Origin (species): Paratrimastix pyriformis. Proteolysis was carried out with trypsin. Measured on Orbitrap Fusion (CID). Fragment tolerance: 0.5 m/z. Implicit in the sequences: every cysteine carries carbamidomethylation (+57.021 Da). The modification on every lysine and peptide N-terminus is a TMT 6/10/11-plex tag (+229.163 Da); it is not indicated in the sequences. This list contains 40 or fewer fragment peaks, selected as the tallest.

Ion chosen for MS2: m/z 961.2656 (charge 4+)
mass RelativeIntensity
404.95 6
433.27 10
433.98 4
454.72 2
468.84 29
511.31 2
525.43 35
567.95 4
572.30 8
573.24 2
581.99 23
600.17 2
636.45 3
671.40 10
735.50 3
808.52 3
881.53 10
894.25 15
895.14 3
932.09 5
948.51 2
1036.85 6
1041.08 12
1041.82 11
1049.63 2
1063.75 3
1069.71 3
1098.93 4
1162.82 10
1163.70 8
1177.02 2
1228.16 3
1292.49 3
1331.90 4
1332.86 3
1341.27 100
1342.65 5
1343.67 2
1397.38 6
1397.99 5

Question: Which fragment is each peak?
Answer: 404.95 -> b5^2, 433.27 -> b6^2, 468.84 -> b7^2, 525.43 -> b8^2, 572.30 -> b3, 573.24 -> b3 iso1, 581.99 -> b9^2, 636.45 -> y3, 671.40 -> b4, 735.50 -> y4, 808.52 -> b5, 881.53 -> b14^2, 894.25 -> y22^3, 932.09 -> y23^3, 948.51 -> y6, 1041.08 -> y17^2, 1049.63 -> b8, 1063.75 -> y7, 1098.93 -> y18^2, 1162.82 -> b9, 1163.70 -> b9 iso1, 1292.49 -> y21^2, 1397.38 -> y23^2

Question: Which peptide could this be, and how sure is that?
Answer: NVEVHGALLPEEEDPQATIDAAHIDNVVFIK (99%)

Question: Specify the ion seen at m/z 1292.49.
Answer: The peak at m/z 1292.49 is y21^2: the last 21 residues (EEEDPQATIDAAHIDNVVFIK), charge 2+.